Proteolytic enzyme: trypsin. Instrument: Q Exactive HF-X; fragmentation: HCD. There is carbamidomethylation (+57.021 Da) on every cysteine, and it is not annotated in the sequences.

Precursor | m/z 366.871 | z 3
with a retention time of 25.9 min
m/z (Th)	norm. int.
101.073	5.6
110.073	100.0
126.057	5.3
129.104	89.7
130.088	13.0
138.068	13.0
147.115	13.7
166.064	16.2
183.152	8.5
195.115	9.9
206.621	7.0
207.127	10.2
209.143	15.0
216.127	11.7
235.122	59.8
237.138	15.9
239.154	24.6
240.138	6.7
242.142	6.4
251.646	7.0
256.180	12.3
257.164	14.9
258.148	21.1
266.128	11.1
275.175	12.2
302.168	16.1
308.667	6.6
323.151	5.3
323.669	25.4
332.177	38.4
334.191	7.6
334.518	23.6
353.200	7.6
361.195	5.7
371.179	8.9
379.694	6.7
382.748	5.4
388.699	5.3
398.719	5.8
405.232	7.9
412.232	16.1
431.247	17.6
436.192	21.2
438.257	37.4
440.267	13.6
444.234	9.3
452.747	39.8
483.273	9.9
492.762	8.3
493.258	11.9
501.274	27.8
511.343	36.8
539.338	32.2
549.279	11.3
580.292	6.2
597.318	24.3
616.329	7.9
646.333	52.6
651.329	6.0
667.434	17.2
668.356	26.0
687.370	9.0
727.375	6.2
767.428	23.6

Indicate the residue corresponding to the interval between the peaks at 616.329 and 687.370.
Peak-to-peak difference 71.041; matches alanine (A), residue mass 71.037.

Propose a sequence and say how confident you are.
- PPHVANAHQK (0.99)

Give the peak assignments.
[(110.073, "immonium H"), (129.104, "y1-H2O"), (235.122, "int PH"), (452.747, "y8^2+"), (332.177, "b3"), (501.274, "y9^2+"), (668.356, "y6"), (597.318, "y5"), (334.518, "y9^3+"), (767.428, "y7"), (258.148, "y2-NH3"), (431.247, "b4"), (302.168, "y8^3+"), (412.232, "y3"), (237.138, "int HV"), (209.143, "int HV-CO"), (257.164, "y2-H2O"), (147.115, "y1"), (130.088, "y1-NH3"), (275.175, "y2"), (216.127, "b4^2+"), (266.128, "int HQ"), (207.127, "int PH-CO"), (483.273, "y4"), (195.115, "b2"), (444.234, "y8-NH3^2+"), (687.370, "b7"), (492.762, "y9-NH3^2+"), (616.329, "b6"), (405.232, "int PHVA"), (334.191, "int PHV"), (251.646, "b5^2+"), (206.621, "y3^2+"), (308.667, "b6^2+"), (242.142, "y4^2+"), (580.292, "y5-NH3"), (651.329, "y6-NH3"), (361.195, "parent-NH3^3+"), (101.073, "immonium Q"), (323.151, "int NAH")]